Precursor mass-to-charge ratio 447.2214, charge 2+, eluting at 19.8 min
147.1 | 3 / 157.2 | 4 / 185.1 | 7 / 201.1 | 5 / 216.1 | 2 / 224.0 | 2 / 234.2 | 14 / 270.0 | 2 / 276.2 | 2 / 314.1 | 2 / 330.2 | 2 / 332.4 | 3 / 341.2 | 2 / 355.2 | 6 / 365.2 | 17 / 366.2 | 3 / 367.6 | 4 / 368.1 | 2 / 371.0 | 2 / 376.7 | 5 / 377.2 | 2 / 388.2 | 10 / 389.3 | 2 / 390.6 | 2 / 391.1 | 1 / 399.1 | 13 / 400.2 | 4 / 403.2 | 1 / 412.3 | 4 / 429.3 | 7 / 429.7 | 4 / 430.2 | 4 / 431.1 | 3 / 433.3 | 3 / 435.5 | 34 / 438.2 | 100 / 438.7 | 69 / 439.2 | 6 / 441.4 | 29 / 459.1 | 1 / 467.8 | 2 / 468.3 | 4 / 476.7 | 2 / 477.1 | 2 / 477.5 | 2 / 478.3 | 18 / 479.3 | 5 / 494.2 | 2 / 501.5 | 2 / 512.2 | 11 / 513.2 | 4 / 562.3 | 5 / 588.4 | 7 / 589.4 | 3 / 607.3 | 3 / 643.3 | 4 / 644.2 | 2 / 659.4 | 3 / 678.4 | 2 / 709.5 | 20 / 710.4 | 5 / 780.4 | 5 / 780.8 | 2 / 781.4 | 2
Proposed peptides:
* QSAELMSK 99%
Modified residues: none; Calculated mass: 892.4324 Da; Mass error: -4.7 ppm; Share of listed intensity explained: 43%; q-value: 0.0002; Source protein: Uncharacterized protein (AB1Y20_000018, A0AB34K4N4); Taxon: Prymnesium parvum; Measured neutral mass: 892.428 Da
Labelled peaks:
147.1	y1
234.2	y2
365.2	y3
366.2	y3 iso1
388.2	a4
399.1	b4-NH3
400.2	b4-NH3 iso1
438.2	precursor-H2O++
478.3	y4
479.3	y4 iso1
512.2	b5-NH3
513.2	b5-NH3 iso1
607.3	y5
643.3	b6-NH3
644.2	b6-NH3 iso1
678.4	y6

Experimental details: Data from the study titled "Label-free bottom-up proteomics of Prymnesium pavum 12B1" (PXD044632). Species sampled: Prymnesium parvum. Conditions of this sample: strain: 12B1; material: lyophilized cell pellet; extract: tryptic peptides (urea/SDS lysate). Protease used: trypsin. Recorded with CID fragmentation (instrument: Orbitrap Fusion). The fragment scans are low resolution (about ±0.5 m/z).